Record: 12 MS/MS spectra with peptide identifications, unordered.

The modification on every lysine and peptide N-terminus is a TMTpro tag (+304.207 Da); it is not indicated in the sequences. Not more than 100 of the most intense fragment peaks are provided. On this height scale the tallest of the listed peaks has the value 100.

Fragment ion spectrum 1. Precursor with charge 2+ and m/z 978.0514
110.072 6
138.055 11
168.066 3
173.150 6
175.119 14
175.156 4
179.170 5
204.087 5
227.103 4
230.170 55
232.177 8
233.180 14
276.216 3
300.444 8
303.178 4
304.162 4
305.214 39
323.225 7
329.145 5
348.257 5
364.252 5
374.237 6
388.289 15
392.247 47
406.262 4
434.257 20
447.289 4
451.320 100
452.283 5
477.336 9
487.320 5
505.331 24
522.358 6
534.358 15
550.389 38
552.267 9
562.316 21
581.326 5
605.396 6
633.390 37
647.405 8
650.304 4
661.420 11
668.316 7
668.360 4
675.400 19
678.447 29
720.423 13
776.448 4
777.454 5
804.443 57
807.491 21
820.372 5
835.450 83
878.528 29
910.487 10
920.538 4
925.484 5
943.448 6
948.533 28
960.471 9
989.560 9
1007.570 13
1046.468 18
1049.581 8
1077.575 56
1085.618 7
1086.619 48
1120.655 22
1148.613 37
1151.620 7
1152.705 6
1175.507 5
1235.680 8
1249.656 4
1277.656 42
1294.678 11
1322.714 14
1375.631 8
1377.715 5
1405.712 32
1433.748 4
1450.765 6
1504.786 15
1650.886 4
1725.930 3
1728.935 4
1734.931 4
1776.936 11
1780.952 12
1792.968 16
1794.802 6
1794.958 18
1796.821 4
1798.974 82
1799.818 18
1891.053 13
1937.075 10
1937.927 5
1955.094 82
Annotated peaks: 451.320 y1, 550.389 y2, 678.447 y3, 807.491 y4, 878.528 y5, 1007.570 y6, 1120.655 y7, 1235.680 y8, 1322.714 y9, 1450.765 y10, 392.247 b1, 505.331 b2, 633.390 b3, 720.423 b4, 835.450 b5, 948.533 b6, 1077.575 b7, 1148.613 b8, 1277.656 b9, 1405.712 b10, 1504.786 b11, 661.420 y3-NH3, 989.560 y6-H2O, 1433.748 y10-NH3, 487.320 b2-H2O, 364.252 a1, 477.336 a2, 605.396 a3, 920.538 a6, 1049.581 a7, 1249.656 a9, 1377.715 a10, 1955.094 precursor, 329.145 AEQ internal, 305.214 cleaved tag
Interpretation: SLQSDLEAEQVK
Certainty: near certain
Formula: C72[13C]14H145N17[15N]4O29; Theoretical neutral mass: 1954.0868 Da; Matched intensity: 55%; Protein's organism: Homo sapiens; Observed mass: 1954.088 Da

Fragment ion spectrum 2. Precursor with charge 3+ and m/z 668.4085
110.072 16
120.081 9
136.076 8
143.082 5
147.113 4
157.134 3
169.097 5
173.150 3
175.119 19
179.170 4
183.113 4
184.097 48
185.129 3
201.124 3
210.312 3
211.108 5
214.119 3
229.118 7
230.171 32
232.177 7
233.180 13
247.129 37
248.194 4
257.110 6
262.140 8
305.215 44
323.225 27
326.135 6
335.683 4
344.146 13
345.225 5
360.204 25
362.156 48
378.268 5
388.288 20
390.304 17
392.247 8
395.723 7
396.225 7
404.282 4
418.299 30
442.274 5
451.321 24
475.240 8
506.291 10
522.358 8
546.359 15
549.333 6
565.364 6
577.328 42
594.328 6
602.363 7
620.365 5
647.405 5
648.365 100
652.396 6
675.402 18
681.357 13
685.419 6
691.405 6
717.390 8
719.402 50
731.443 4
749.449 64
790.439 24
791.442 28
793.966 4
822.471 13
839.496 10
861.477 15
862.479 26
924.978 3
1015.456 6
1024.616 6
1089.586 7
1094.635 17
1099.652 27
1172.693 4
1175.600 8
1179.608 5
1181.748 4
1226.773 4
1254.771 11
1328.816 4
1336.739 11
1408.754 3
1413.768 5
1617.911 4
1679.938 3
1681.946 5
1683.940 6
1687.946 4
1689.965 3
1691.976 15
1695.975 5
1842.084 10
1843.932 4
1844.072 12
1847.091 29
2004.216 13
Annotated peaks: 451.321 y1, 565.364 y2, 652.396 y3, 749.449 y4, 1181.748 y5, 1328.816 y6, 418.299 b1, 546.359 b2, 675.402 b3, 822.471 b4, 1254.771 b5, 731.443 y4-H2O, 390.304 a1, 647.405 a3, 1226.773 a5, 120.081 immonium F, 305.215 cleaved tag
Interpretation: IQEFKPSNK
Certainty: near certain
Formula: C73[13C]21H154N16[15N]6O24; Theoretical neutral mass: 2002.2033 Da; Matched intensity: 21%; Protein's organism: Homo sapiens; Observed mass: 2002.204 Da

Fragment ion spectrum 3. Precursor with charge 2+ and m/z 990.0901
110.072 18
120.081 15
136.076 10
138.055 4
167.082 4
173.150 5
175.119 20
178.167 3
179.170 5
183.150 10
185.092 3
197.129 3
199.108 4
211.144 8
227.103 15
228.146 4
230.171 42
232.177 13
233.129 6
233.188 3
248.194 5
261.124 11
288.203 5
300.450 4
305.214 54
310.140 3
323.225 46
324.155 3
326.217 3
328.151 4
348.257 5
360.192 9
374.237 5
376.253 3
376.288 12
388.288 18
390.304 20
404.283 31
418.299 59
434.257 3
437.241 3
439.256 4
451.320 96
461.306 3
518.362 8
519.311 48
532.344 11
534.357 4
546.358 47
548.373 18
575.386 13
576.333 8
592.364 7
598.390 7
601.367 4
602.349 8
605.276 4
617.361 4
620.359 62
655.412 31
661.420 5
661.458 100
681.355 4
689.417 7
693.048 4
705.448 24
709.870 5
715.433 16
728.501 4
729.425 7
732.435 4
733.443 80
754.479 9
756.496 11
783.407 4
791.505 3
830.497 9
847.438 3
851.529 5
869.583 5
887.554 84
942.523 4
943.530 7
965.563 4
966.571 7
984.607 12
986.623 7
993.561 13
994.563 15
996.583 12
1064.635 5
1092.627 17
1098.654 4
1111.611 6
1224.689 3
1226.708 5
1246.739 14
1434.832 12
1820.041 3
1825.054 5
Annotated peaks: 451.320 y1, 661.458 y3, 887.554 y5, 986.623 y6, 1246.739 y8, 404.283 b1, 519.311 b2, 620.359 b3, 733.443 b4, 830.497 b5, 993.561 b6, 1092.627 b7, 602.349 b3-H2O, 715.433 b4-H2O, 376.288 a1, 592.364 a3, 705.448 a4, 965.563 a6, 1064.635 a7, 183.150 LP-CO internal, 197.129 VP internal, 199.108 PE-CO internal, 211.144 LP internal, 227.103 PE internal, 233.129 PY-CO internal, 261.124 PY internal, 324.155 PEP internal, 360.192 PYV internal, 437.241 PEPI internal, 136.076 immonium Y, 305.214 cleaved tag, 994.563 b6 isotope
Interpretation: VDTLPYVPEPIK
Certainty: near certain
Formula: C81[13C]14H153N15[15N]4O25; Theoretical neutral mass: 1978.1636 Da; Matched intensity: 55%; Protein's organism: Homo sapiens; Observed mass: 1978.166 Da

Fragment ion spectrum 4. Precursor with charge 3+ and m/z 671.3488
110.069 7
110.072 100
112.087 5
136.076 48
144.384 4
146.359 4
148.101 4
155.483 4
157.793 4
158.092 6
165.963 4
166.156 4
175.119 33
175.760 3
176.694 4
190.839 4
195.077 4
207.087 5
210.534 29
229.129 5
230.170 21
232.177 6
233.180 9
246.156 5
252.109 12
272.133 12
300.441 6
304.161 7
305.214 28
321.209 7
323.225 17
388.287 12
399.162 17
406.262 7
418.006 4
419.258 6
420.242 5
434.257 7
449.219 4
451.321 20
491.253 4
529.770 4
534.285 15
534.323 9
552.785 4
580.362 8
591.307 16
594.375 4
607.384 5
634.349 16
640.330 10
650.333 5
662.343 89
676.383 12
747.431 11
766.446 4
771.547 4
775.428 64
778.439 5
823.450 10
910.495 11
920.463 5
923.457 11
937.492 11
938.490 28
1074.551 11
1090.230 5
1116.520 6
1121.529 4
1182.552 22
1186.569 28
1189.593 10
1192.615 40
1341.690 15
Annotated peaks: 451.321 y1, 580.362 y2, 823.450 y4, 937.492 y5, 1074.551 y6, 419.258 b1, 534.285 b2, 591.307 b3, 662.343 b4, 775.428 b5, 938.490 b6, 1189.593 b8, 529.770 b7-NH3^2, 634.349 a4, 747.431 a5, 910.495 a6, 252.109 HN internal, 110.072 immonium H, 136.076 immonium Y, 305.214 cleaved tag
Interpretation: NDGALYHNNEEK
Certainty: near certain
Formula: C74[13C]14H136N20[15N]4O29; Theoretical neutral mass: 2011.0256 Da; Matched intensity: 52%; Protein's organism: Homo sapiens; Observed mass: 2011.025 Da

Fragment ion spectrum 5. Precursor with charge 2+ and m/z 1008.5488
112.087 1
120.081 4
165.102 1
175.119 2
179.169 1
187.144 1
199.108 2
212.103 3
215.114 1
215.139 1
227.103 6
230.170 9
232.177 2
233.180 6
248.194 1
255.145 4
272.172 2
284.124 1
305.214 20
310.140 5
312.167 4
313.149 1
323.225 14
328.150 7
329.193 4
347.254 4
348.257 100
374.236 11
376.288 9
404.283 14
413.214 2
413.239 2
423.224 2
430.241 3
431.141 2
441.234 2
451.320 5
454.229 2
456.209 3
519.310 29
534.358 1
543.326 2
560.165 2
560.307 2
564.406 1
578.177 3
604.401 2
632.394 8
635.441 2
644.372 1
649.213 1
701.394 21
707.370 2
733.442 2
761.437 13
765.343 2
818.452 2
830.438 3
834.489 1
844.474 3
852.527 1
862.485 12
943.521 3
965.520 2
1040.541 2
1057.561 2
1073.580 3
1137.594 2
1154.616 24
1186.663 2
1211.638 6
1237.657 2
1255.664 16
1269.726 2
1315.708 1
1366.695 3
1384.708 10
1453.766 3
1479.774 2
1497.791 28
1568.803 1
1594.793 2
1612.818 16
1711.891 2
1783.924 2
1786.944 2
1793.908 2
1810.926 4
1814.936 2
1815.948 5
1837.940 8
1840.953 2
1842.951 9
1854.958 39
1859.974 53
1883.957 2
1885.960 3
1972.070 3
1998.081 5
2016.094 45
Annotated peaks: 175.119 y1, 272.172 y2, 329.193 y3, 430.241 y4, 543.326 y5, 644.372 y6, 701.394 y7, 830.438 y8, 943.521 y9, 1057.561 y10, 1154.616 y11, 1255.664 y12, 1384.708 y13, 1497.791 y14, 1612.818 y15, 404.283 b1, 519.310 b2, 632.394 b3, 761.437 b4, 862.485 b5, 1073.580 b7, 1186.663 b8, 1315.708 b9, 255.145 y2-NH3, 312.167 y3-NH3, 413.214 y4-NH3, 1040.541 y10-NH3, 1137.594 y11-NH3, 1237.657 y12-H2O, 1366.695 y13-H2O, 1479.774 y14-H2O, 844.474 b5-H2O, 376.288 a1, 604.401 a3, 733.442 a4, 834.489 a5, 2016.094 precursor, 310.140 ETP-H2O internal, 313.149 TPN internal, 328.150 ETP internal, 441.234 IETP internal, 454.229 PNLE internal, 112.087 immonium R-NH3, 305.214 cleaved tag
Interpretation: VDIETPNLEGTLTGPR
Certainty: near certain
Formula: C81[13C]7H147N21[15N]2O30; Theoretical neutral mass: 2015.0860 Da; Matched intensity: 49%; Protein's organism: Homo sapiens; Observed mass: 2015.083 Da

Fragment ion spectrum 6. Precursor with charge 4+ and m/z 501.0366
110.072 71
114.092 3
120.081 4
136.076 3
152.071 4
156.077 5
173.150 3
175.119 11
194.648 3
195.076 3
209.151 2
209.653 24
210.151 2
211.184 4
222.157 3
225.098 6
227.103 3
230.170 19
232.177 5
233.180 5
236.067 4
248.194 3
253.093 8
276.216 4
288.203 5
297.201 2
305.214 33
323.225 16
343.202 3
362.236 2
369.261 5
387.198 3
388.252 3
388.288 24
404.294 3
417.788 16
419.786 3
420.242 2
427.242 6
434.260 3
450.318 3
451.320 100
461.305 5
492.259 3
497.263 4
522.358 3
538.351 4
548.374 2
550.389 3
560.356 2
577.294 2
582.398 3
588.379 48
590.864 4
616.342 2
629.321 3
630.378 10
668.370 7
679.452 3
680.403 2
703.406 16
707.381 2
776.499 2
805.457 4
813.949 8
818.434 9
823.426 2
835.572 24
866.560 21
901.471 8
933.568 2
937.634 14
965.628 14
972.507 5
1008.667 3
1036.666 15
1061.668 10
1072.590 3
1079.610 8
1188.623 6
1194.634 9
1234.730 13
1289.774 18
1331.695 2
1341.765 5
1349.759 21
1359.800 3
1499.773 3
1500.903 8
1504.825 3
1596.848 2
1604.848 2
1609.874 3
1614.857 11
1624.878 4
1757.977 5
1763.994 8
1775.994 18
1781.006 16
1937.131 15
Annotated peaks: 451.320 y1, 588.379 y2, 703.406 y3, 818.434 y4, 369.261 b1^2, 866.560 b2, 965.628 b3, 1036.666 b4, 707.381 b7^2, 343.202 y3-H2O^2, 901.471 y5-CH4SO, 972.507 y6-CH4SO, 1234.730 b6-CH4SO, 1349.759 b7-CH4SO, 937.634 a3, 1008.667 a4, 110.072 immonium H, 305.214 cleaved tag
Interpretation: KEVAM[Oxidation]DDHK
Certainty: very likely
Lower-ranked matches: KEVSMDDHK, long shot
Different peptides fit this precursor.
Formula: C68[13C]21H148N16[15N]6O26S; Theoretical neutral mass: 2000.1182 Da; Matched intensity: 45%; Protein's organism: Homo sapiens; Observed mass: 2000.117 Da

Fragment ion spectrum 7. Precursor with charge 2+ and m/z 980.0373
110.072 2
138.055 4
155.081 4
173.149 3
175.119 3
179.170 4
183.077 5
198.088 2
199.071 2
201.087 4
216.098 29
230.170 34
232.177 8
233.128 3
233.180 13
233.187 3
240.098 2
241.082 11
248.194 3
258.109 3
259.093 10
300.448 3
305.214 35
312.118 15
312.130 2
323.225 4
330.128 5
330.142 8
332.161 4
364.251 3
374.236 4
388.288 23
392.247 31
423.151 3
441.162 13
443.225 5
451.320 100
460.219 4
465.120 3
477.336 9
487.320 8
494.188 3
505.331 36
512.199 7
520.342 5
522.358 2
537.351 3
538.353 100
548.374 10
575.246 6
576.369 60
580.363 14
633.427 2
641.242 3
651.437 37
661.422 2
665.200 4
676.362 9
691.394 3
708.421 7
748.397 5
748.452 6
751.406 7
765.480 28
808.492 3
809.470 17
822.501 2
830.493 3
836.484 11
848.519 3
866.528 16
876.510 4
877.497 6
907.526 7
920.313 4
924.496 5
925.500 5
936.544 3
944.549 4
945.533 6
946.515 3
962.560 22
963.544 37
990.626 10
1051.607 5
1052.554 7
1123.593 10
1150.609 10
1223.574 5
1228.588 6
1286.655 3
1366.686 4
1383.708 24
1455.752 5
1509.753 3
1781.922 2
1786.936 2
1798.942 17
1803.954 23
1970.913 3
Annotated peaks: 451.320 y1, 580.363 y2, 708.421 y3, 809.470 y4, 924.496 y5, 1052.554 y6, 1123.593 y7, 1286.655 y8, 1383.708 y9, 392.247 b1, 505.331 b2, 576.369 b3, 836.484 b5, 907.526 b6, 1150.609 b8, 691.394 y3-NH3, 1366.686 y9-NH3, 487.320 b2-H2O, 364.251 a1, 477.336 a2, 548.374 a3, 808.492 a5, 332.161 APY internal, 460.219 PYAQ internal, 575.246 PYAQD internal, 305.214 cleaved tag, 925.500 y5 isotope
Interpretation: SLAPYAQDTQEK
Certainty: near certain
Formula: C74[13C]14H141N17[15N]4O28; Theoretical neutral mass: 1958.0606 Da; Matched intensity: 40%; Protein's organism: Homo sapiens; Observed mass: 1958.060 Da

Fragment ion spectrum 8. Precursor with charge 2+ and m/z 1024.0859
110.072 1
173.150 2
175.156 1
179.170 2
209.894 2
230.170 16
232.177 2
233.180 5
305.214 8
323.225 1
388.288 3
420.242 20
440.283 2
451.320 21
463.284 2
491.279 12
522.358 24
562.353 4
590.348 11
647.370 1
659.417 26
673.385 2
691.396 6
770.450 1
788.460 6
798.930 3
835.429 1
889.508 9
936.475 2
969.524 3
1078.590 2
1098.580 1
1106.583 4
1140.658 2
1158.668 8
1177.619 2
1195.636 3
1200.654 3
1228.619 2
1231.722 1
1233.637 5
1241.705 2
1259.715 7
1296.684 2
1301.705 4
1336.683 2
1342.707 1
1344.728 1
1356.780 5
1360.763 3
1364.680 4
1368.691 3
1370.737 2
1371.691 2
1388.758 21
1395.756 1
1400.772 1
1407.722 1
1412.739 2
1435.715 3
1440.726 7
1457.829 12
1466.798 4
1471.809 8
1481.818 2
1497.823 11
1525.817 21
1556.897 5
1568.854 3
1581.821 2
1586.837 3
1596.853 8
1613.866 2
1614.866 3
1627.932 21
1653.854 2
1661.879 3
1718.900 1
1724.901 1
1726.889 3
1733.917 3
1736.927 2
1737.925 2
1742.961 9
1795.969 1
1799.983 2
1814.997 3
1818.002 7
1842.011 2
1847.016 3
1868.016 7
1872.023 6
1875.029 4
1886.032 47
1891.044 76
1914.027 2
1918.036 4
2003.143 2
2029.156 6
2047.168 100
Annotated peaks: 451.320 y1, 522.358 y2, 659.417 y3, 788.460 y4, 1259.715 b9, 1388.758 b10, 1525.817 b11, 1596.853 b12, 798.930 b12^2, 770.450 y4-H2O, 1241.705 b9-H2O, 1370.737 b10-H2O, 1231.722 a9, 1360.763 a10, 1497.823 a11, 1568.854 a12, 2047.168 precursor, 110.072 immonium H, 305.214 cleaved tag
Interpretation: LLEQGTLAEEHAK
Certainty: very likely
Formula: C78[13C]14H153N19[15N]4O28; Theoretical neutral mass: 2046.1607 Da; Matched intensity: 38%; Protein's organism: Homo sapiens; Observed mass: 2046.157 Da

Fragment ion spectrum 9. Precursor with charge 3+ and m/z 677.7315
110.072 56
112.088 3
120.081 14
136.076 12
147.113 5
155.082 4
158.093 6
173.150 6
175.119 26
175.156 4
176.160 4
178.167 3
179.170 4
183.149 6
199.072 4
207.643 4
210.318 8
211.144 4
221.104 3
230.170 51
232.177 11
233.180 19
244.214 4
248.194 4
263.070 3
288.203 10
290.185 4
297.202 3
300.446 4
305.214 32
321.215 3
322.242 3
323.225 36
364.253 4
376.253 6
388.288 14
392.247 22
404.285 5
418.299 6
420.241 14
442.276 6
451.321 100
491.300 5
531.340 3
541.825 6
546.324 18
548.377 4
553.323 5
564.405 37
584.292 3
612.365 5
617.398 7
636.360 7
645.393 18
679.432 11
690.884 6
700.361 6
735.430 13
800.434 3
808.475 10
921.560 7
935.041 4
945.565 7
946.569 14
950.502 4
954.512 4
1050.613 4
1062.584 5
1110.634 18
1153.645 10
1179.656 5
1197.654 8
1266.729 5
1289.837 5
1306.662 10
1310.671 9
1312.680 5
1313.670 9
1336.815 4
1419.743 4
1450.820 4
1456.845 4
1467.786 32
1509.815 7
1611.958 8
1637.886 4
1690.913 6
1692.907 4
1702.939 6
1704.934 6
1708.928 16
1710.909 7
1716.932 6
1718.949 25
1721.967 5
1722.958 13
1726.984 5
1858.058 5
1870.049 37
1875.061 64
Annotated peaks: 451.321 y1, 564.405 y2, 679.432 y3, 808.475 y4, 921.560 y5, 1050.613 y6, 1179.656 y7, 1611.958 y8, 420.241 b1, 491.300 b3^2, 1110.634 b4, 612.365 b5^2, 1467.786 b7, 392.247 a1, 305.214 cleaved tag
Interpretation: DKEELEDLK
Certainty: near certain
Formula: C71[13C]21H154N14[15N]6O29; Theoretical neutral mass: 2030.1717 Da; Matched intensity: 28%; Protein's organism: Homo sapiens; Observed mass: 2030.173 Da

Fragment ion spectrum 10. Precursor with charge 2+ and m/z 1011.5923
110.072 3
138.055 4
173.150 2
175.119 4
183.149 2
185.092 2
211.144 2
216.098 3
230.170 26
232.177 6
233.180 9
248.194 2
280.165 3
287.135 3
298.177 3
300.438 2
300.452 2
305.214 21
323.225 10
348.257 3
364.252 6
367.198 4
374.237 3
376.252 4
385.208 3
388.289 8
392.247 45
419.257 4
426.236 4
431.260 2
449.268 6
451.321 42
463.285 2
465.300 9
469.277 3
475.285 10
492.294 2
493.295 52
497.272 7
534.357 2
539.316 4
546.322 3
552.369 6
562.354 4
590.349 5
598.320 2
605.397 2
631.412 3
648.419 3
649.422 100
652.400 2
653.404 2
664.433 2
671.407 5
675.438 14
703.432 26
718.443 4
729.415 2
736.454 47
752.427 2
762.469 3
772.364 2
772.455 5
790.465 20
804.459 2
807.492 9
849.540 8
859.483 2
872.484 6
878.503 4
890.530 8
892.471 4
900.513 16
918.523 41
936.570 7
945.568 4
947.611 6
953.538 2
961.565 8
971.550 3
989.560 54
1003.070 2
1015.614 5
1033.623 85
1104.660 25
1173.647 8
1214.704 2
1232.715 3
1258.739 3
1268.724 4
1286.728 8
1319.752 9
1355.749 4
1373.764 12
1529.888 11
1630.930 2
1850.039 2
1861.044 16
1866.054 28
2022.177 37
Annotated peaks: 451.321 y1, 552.369 y2, 649.422 y3, 736.454 y4, 849.540 y5, 936.570 y6, 1033.623 y7, 1104.660 y8, 1232.715 y9, 1319.752 y10, 1529.888 y12, 1630.930 y13, 392.247 b1, 493.295 b2, 590.349 b3, 703.432 b4, 790.465 b5, 918.523 b6, 989.560 b7, 1173.647 b9, 1286.728 b10, 1373.764 b11, 534.357 y2-H2O, 631.412 y3-H2O, 718.443 y4-H2O, 1015.614 y7-H2O, 1214.704 y9-H2O, 475.285 b2-H2O, 772.455 b5-H2O, 900.513 b6-H2O, 971.550 b7-H2O, 1268.724 b10-H2O, 1355.749 b11-H2O, 364.252 a1, 465.300 a2, 562.354 a3, 675.438 a4, 762.469 a5, 890.530 a6, 961.565 a7, 1258.739 a10, 1003.070 precursor-NH3^2, 2022.177 precursor, 183.149 PL-CO internal, 185.092 PS internal, 211.144 PL internal, 216.098 SQ internal, 280.165 PLS-H2O internal, 287.135 SQA internal, 298.177 PLS internal, 385.208 PSLS internal, 426.236 PLSQ internal, 497.272 PLSQA internal, 305.214 cleaved tag
Interpretation: STPLSQAPSLSPTK
Certainty: near certain
Formula: C77[13C]14H154N18[15N]4O28; Theoretical neutral mass: 2021.1654 Da; Matched intensity: 79%; Protein's organism: Homo sapiens; Observed mass: 2021.170 Da

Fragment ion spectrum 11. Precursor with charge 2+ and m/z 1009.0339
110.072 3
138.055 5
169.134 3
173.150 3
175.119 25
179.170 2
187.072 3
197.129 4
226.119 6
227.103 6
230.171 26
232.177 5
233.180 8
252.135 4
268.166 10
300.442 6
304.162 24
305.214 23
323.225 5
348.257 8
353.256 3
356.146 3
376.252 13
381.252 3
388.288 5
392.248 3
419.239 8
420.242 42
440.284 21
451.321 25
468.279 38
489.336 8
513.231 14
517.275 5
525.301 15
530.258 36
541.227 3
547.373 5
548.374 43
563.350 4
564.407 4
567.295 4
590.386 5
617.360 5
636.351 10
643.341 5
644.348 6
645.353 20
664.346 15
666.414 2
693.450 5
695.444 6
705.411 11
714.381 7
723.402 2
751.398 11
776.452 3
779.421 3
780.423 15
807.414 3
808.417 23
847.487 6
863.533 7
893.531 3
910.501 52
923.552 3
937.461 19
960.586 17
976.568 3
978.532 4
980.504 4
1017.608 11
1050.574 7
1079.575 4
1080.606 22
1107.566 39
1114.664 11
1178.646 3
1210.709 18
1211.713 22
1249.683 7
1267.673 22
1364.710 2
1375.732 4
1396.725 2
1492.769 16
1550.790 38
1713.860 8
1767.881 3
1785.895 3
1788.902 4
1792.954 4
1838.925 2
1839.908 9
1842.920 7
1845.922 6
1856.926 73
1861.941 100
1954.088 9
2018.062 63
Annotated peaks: 175.119 y1, 304.162 y2, 530.258 y4, 643.341 y5, 714.381 y6, 910.501 y8, 1080.606 y10, 1492.769 y14, 468.279 b1, 525.301 b2, 751.398 b4, 808.417 b5, 937.461 b6, 1107.566 b8, 513.231 y4-NH3, 440.284 a1, 723.402 a4, 780.423 a5, 1079.575 a8, 268.166 AVP internal, 356.146 PEE internal, 381.252 PVAI internal, 305.214 cleaved tag
Interpretation: YGPEGEAVPVAIPEER
Certainty: near certain
Formula: C84[13C]7H142N20[15N]2O29; Theoretical neutral mass: 2016.0489 Da; Matched intensity: 34%; Protein's organism: Homo sapiens; Observed mass: 2016.053 Da

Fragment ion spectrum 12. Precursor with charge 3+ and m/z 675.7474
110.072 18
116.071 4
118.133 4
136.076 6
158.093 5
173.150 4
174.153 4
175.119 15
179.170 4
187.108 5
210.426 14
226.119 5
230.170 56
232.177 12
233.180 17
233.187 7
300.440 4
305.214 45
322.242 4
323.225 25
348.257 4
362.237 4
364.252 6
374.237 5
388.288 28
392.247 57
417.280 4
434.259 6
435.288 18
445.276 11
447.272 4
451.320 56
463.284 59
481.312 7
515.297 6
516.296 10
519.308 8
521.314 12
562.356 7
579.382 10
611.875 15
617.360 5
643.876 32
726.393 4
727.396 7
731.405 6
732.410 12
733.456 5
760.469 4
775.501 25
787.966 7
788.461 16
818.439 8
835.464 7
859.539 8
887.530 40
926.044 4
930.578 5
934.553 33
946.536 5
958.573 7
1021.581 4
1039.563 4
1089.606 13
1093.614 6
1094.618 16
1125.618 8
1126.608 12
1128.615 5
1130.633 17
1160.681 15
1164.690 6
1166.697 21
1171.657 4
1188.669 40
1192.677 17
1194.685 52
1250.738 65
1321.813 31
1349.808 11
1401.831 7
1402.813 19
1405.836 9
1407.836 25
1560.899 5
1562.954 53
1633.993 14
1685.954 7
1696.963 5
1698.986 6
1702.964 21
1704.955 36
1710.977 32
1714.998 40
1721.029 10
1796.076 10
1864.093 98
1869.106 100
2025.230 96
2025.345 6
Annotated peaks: 451.320 y1, 579.382 y2, 775.501 y4, 733.456 y9^2, 1562.954 y10, 1633.993 y11, 392.247 b1, 463.284 b2, 617.360 b4, 731.405 b6, 818.439 b7, 1250.738 b8, 1349.808 b9, 787.966 b11^2, 562.356 y2-NH3, 445.276 b2-H2O, 364.252 a1, 435.288 a2, 1321.813 a9, 2025.230 precursor, 226.119 APG internal, 788.461 PGGGSK internal, 305.214 cleaved tag
Interpretation: SAPGGGSKVPQK
Certainty: near certain
Formula: C71[13C]21H156N18[15N]6O25; Theoretical neutral mass: 2024.2200 Da; Matched intensity: 35%; Protein's organism: Homo sapiens; Observed mass: 2024.220 Da

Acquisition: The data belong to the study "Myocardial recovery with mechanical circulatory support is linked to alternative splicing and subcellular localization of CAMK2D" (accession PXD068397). The sample was sourced from Homo sapiens. The peptides come from proteins digested with trypsin. MS instrument: Q Exactive HF-X. Where isotope peaks gave a fragment's charge, it was converted to its singly charged m/z.